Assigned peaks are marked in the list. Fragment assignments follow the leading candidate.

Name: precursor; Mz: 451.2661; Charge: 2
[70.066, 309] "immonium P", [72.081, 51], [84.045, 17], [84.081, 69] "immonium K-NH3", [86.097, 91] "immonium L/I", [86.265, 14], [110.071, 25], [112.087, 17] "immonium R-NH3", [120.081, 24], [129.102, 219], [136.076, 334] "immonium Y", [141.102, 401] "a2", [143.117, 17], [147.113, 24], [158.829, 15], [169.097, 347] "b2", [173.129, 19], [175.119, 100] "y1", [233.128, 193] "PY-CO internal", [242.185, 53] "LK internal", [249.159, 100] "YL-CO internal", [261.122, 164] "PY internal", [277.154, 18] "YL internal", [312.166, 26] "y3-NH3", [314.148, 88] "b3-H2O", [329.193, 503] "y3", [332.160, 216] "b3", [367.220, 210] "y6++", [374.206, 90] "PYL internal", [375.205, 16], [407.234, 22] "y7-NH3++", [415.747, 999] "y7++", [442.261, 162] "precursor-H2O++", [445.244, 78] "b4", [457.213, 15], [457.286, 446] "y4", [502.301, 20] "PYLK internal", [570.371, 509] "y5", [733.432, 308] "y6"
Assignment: APYLKPGR (almost certain)
Mods: none
Theoretical neutral mass: 900.5181 Da
Mass error: -0.5 ppm
Explained intensity: 93%
Backbone bonds with an ion: 6 of 7
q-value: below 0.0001
Protein: Chitin-binding type-2 domain-containing protein (100123586, A0A7M7G9E5)
Protein positions: 250-257
Measured neutral mass: 900.518 Da
Stretches of unproven order: P6-G7

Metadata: The sample was sourced from Nasonia vitripennis. Protease for the digest: trypsin. The data come from Q Exactive HF.